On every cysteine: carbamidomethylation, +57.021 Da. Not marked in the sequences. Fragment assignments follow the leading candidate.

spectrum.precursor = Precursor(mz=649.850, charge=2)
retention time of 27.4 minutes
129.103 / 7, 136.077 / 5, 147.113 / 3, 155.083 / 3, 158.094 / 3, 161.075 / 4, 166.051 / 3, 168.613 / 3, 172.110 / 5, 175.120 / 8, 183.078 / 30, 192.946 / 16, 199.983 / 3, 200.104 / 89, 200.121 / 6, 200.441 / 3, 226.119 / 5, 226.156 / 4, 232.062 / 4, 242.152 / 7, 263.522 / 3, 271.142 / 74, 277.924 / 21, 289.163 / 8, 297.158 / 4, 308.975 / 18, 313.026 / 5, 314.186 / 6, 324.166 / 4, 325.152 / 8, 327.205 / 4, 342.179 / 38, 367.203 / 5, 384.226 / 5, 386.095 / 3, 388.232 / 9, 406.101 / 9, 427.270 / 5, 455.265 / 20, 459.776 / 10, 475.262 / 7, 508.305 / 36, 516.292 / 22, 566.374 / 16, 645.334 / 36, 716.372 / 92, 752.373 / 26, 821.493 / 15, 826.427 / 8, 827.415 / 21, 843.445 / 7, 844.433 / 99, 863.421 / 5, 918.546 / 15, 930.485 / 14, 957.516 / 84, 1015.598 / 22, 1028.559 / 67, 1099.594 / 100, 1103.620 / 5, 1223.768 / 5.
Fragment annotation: y1 +R (175.12) | y2 +N (289.16) | y3 +V (388.23) | y4 +Q (516.29) | y5 +Q(deam) (645.33) | y6 +A (716.37) | y7 +Q (844.43) | y8 +L (957.52) | y9 +A (1028.56) | y10 +A (1099.59) | b2 +AQ (200.10) | b3 +A (271.14) | b4 +A (342.18) | b5 +L (455.27) | y1-NH3 (158.09) | b2-NH3 (183.08) | b4-H2O (324.17) | b4-NH3 (325.15) | a2 (172.11) | a4 (314.19) | a5 (427.27) | int(LQ) (242.15) | int(QAAL) (384.23)
Interpretation: AQAALQAQ(deam)QVNR
Assignment confidence: 98%
PTMs: deamidation on Q8 | Elemental formula: C53H91N19O19 | Calculated mass: 1297.6739 Da | Cleavages seen: 10 of 11 | Protein match: Transcription initiation factor TFIID subunit 6 (TAF6, P49848) | Species: Homo sapiens | Observed mass: 1297.685 Da

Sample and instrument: Organism(s): Homo sapiens. The protease here was trypsin. The technique used to fragment the peptides was HCD.